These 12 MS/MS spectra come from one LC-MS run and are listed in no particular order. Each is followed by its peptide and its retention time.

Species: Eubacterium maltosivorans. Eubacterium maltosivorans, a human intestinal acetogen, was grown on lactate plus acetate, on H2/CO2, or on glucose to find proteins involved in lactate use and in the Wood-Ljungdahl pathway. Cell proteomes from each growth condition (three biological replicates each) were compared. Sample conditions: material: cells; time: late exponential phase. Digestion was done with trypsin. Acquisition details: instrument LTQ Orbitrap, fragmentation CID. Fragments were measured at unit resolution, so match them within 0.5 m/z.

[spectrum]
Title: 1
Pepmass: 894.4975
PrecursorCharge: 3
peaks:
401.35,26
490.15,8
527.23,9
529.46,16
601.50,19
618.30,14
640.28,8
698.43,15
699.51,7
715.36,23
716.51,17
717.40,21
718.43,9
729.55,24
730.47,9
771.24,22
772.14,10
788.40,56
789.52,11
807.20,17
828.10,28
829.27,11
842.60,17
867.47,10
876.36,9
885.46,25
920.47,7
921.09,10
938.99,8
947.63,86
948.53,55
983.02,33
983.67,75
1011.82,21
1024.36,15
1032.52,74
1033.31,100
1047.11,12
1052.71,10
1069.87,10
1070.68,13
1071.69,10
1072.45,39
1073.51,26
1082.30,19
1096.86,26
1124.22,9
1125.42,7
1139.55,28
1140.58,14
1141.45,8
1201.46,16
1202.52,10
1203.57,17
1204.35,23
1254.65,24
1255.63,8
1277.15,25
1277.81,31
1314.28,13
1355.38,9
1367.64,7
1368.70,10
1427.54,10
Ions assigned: 401.35 = y3, 729.55 = y6, 842.60 = y7, 1367.64 = y12, 947.63 = y18^2, 983.02 = y19^2, 1032.52 = y20^2, 1082.30 = y21^2, 1203.57 = y23^2, 1277.15 = y24^2, 618.30 = b5, 717.40 = b6, 788.40 = b7, 885.46 = b8, 1070.68 = b11, 1201.46 = b12, 601.50 = b12^2, 807.20 = b16^2, 920.47 = b18^2, 867.47 = b8-18, 1254.65 = y11 or b24^2, 718.43 = b6 M+1, 730.47 = y6 M+1, 789.52 = b7 M+1, 1071.69 = b11 M+1, 1202.52 = b12 M+1
Rank 1: KFENVVAPGGAMIINANLISLKPER (prob. 99%)
RT (min): 111.5

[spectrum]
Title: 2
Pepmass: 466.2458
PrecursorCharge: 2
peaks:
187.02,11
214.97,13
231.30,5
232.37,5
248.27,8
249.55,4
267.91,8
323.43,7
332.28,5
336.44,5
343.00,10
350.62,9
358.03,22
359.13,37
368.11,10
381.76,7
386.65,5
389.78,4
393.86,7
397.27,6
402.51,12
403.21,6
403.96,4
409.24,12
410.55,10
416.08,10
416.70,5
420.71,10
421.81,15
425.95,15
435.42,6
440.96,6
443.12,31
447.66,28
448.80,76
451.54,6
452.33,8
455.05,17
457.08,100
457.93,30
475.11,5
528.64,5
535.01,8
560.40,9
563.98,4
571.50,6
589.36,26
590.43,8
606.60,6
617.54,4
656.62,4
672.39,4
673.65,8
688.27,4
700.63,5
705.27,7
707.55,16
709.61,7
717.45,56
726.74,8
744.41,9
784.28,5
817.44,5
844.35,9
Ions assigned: 475.11 = y4, 589.36 = y5, 717.45 = y6, 359.13 = y6^2, 214.97 = b2, 343.00 = b3, 672.39 = b6, 187.02 = a2, 590.43 = y5 M+1
Rank 1: DVQNTNLK (prob. 90%)
RT (min): 8.7

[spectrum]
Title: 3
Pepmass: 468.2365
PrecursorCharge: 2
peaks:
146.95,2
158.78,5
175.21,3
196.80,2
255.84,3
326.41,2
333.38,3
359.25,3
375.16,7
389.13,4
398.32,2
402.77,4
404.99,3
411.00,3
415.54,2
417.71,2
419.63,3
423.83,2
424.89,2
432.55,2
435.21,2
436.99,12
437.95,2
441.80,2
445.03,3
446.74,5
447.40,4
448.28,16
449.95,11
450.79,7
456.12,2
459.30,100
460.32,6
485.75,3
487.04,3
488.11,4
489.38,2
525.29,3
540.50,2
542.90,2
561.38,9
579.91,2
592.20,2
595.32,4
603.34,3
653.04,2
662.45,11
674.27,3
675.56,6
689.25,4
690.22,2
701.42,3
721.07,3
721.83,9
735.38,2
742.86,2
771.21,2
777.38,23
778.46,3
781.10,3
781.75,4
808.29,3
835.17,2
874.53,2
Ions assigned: 448.28 = y4, 561.38 = y5, 662.45 = y6, 777.38 = y7, 375.16 = b4, 603.34 = b6, 459.30 = parent-18^2, 778.46 = y7 M+1
Rank 1: ASDTIDSVK (prob. 99%)
RT (min): 12.4

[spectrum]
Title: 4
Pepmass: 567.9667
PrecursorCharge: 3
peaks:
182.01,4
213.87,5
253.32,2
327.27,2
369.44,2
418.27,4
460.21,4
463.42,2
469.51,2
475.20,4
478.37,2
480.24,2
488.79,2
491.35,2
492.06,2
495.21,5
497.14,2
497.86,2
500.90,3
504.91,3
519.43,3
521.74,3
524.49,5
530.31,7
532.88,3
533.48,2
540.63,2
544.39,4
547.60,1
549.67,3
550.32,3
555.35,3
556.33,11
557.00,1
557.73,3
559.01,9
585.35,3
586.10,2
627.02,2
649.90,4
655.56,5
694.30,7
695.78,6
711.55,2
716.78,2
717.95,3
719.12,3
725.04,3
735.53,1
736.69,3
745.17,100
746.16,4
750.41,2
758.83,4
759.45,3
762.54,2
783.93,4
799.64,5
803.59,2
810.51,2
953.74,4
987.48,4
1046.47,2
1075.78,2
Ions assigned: 694.30 = y11^2, 745.17 = y12^2, 556.33 = b5, 1046.47 = b9
Rank 1: NVTQIVEDFDRLPR (prob. 98%)
RT (min): 113.7

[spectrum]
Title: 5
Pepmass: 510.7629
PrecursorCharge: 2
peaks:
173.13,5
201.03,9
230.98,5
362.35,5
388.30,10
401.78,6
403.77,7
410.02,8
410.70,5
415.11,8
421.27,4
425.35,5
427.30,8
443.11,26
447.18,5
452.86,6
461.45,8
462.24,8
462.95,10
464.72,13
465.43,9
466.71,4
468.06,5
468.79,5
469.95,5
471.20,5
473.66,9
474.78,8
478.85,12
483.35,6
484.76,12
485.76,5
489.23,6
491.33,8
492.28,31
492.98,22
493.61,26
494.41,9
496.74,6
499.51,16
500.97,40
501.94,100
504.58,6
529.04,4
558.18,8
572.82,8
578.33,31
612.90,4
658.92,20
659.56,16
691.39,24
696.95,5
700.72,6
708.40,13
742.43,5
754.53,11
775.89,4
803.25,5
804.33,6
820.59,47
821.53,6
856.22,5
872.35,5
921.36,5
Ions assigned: 362.35 = y3, 491.33 = y4, 578.33 = y5, 691.39 = y6, 820.59 = y7, 921.36 = y8, 461.45 = y8^2, 201.03 = b2, 443.11 = b4, 659.56 = b6, 425.35 = b4-18, 173.13 = a2, 501.94 = parent-18^2, 821.53 = y7 M+1
Rank 1: VTELSEQSK (prob. 99%)
RT (min): 9.3

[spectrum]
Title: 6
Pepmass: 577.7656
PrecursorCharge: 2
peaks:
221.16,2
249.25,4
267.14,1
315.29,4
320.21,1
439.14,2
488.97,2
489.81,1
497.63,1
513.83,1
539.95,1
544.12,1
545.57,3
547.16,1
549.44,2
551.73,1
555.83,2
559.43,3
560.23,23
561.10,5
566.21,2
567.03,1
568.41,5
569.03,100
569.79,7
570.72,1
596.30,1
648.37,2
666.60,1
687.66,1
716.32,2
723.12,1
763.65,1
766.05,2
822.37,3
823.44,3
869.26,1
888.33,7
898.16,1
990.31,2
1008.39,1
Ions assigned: 315.29 = y3, 716.32 = y6, 888.33 = y8, 249.25 = b2-18, 648.37 = b6-18, 822.37 = b7-18, 990.31 = b9-18, 569.03 = parent-18^2
Rank 1: EHGDQVC[Propionamide]PAK (prob. 99%)
RT (min): 6.1

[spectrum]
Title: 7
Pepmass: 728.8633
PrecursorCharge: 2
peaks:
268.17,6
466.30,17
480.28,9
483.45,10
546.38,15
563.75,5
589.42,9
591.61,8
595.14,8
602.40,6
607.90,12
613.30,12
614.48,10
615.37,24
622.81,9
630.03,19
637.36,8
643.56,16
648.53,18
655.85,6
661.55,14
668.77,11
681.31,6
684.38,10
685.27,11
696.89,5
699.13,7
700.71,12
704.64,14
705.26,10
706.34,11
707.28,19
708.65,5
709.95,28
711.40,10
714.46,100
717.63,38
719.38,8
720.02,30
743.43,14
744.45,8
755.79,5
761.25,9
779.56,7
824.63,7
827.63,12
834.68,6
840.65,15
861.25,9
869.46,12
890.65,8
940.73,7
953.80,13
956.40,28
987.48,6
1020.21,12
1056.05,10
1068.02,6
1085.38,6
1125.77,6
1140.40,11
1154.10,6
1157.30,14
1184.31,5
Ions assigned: 714.46 = y6, 827.63 = y7, 956.40 = y8, 643.56 = y11^2, 700.71 = y12^2, 743.43 = b7, 840.65 = b8, 613.30 = b6-17, 602.40 = a6, 720.02 = parent-18^2, 744.45 = b7 M+1
Rank 1: GNTEVEIPIDDVR (prob. 99%)
RT (min): 75.8

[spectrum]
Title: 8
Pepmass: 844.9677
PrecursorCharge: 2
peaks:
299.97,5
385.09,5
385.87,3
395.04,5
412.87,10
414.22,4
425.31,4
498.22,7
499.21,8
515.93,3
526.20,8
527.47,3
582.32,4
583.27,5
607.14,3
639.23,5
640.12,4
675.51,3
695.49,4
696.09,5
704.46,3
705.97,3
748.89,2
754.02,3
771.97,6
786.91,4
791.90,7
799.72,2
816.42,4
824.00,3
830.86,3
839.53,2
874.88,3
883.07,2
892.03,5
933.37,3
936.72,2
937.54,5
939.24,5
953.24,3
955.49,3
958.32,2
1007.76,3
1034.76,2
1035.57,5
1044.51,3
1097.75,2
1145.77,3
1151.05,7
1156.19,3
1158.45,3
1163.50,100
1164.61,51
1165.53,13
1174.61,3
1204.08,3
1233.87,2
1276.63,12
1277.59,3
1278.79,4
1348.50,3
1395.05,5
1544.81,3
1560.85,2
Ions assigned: 1163.50 = y10, 582.32 = y10^2, 1276.63 = y11, 695.49 = y12^2, 299.97 = b3, 526.20 = b5, 395.04 = b4-18, 385.09 = a4, 498.22 = a5, 1164.61 = y10 M+1, 1277.59 = y11 M+1
Rank 1: LADIIPIDDAVKFMK (prob. 98%)
RT (min): 115.1

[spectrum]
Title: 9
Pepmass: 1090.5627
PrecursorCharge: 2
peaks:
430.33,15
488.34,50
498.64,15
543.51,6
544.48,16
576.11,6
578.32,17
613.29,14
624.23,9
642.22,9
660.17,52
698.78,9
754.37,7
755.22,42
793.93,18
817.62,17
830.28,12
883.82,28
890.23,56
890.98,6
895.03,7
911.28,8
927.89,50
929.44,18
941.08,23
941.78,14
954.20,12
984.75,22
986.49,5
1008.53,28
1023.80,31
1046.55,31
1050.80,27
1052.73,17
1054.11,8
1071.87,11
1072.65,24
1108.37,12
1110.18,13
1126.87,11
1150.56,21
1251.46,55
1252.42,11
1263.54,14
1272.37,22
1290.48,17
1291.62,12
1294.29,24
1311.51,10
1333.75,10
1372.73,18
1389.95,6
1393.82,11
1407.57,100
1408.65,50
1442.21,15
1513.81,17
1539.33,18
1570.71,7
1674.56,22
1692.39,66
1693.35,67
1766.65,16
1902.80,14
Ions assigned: 488.34 = y4, 890.23 = y8, 1150.56 = y10, 576.11 = y10^2, 1251.46 = y11, 1407.57 = y13, 1766.65 = y16, 883.82 = y16^2, 941.08 = y18^2, 642.22 = b7, 830.28 = b9, 929.44 = b10, 1290.48 = b13, 1692.39 = b17, 1902.80 = b19, 624.23 = b7-18, 755.22 = b8-18, 911.28 = b10-18, 1272.37 = b13-18, 1674.56 = b17-18, 1252.42 = y11 M+1, 1291.62 = b13 M+1, 1408.65 = y13 M+1, 1693.35 = b17 M+1
Rank 1: VISGGPMMGVTLFSTDVPIMK (prob. 99%)
RT (min): 121.9

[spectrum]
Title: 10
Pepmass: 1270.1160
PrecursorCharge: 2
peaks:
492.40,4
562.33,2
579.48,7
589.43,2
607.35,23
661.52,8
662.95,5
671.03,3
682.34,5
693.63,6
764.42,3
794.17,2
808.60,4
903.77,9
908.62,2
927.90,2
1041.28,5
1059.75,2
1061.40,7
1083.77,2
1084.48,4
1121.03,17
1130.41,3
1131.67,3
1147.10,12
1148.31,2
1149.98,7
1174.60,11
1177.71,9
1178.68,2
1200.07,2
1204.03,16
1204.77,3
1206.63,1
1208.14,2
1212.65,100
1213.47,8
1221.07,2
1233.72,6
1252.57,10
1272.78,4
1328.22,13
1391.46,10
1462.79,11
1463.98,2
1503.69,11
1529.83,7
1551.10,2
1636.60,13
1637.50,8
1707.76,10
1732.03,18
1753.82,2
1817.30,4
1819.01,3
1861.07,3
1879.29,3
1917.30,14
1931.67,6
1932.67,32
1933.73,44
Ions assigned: 661.52 = y5, 1391.46 = y11, 1462.79 = y12, 1636.60 = y14, 1707.76 = y15, 1932.67 = y18, 492.40 = b5, 607.35 = b6, 903.77 = b10, 1503.69 = b16, 1732.03 = b18, 1147.10 = b22^2, 1212.65 = b23^2, 1819.01 = y17-17, 589.43 = b6-18, 1130.41 = b13-18, 1861.07 = b19-18, 579.48 = a6, 1463.98 = y12 M+1, 1637.50 = y14 M+1
Rank 1: AIGHLDPGAASSAEILEVFYNHMP (prob. 99%)
RT (min): 124.7

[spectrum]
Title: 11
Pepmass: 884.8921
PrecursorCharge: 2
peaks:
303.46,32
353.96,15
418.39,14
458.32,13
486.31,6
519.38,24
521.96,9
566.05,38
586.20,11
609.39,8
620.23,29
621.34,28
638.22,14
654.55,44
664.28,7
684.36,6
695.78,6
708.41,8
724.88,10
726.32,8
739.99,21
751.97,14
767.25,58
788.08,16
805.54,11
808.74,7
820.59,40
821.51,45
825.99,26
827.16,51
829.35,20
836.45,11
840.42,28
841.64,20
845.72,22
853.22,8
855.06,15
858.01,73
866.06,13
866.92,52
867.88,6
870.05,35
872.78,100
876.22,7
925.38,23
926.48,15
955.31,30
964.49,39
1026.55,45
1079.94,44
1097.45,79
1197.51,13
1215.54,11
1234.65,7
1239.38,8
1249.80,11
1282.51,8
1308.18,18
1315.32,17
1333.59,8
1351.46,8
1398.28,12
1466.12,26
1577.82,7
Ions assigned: 418.39 = y3, 519.38 = y4, 620.23 = y5, 767.25 = y6, 925.38 = y8, 1026.55 = y9, 1097.45 = y10, 1282.51 = y12, 820.59 = y15^2, 1351.46 = b13, 353.96 = b3-18, 726.32 = b7-17, 1333.59 = b13-18, 1577.82 = b15-17, 926.48 = y8 M+1
Rank 1: ENQDNAATGTFTTDQR (prob. 99%)
RT (min): 23.5

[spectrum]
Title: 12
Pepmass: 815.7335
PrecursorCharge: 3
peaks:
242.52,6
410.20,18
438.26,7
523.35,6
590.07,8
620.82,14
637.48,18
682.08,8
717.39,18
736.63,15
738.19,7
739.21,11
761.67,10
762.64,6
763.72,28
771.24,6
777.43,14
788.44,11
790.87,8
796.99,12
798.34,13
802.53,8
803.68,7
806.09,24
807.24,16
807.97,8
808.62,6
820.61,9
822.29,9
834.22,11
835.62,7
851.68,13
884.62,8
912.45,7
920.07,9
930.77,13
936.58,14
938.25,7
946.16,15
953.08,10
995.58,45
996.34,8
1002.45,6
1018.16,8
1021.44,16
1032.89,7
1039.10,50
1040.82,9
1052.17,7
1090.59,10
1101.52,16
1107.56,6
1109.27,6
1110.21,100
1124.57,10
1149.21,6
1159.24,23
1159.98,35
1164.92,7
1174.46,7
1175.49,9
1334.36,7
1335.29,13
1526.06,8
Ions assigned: 523.35 = y4, 637.48 = y5, 736.63 = y6, 936.58 = y8, 1124.57 = y10, 1526.06 = y14, 763.72 = y14^2, 946.16 = y17^2, 995.58 = y18^2, 1159.24 = y21^2, 1021.44 = b9, 1107.56 = y10-17, 438.26 = b4-18, 788.44 = b7-17, 953.08 = b18-18^2
Rank 1: KVEVVSYDTKGDSTEAVNAYNR (prob. 99%)
RT (min): 47.9